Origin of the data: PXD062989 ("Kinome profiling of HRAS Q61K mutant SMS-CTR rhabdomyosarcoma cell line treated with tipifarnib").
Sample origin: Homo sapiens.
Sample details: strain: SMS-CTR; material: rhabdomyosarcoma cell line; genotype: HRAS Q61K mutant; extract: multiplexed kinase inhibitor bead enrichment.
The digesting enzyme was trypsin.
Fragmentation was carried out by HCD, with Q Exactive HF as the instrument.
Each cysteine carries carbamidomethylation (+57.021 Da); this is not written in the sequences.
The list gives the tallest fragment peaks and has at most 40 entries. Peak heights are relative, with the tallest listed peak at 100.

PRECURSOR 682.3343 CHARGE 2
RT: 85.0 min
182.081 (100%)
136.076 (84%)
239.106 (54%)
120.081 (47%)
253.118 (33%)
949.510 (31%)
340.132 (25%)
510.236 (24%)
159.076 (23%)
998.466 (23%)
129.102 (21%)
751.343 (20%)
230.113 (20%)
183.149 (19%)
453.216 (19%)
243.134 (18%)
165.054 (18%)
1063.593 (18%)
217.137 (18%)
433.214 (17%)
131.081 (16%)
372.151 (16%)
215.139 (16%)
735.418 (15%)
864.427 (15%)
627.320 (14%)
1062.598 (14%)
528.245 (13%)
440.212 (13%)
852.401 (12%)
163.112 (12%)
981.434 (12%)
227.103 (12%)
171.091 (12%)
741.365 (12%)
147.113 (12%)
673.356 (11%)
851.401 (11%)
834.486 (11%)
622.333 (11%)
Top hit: EPMIGVNQELAY
Certainty: secure, 99%
Competing matches: n/a
Modifications: none
Share of listed intensity explained: 50%
Bond coverage: 7 of 11
Species: Bos taurus
Residues whose order the peaks leave open: E1-P2, M3-G5, Q8-E9
Fragment ions: 182.081 (y1 +Y), 253.118 (y2 +A), 227.103 (b2 +EP), 528.245 (b5 +MIG), 627.320 (b6 +V), 741.365 (b7 +N), 998.466 (b9 +QE), 340.132 (b3-H2O), 453.216 (b4-H2O), 510.236 (b5-H2O), 851.401 (b8-H2O), 852.401 (b8-NH3), 981.434 (b9-NH3), 215.139 (int EL-CO), 243.134 (int EL), 372.151 (int NQE), 136.076 (imm. Y)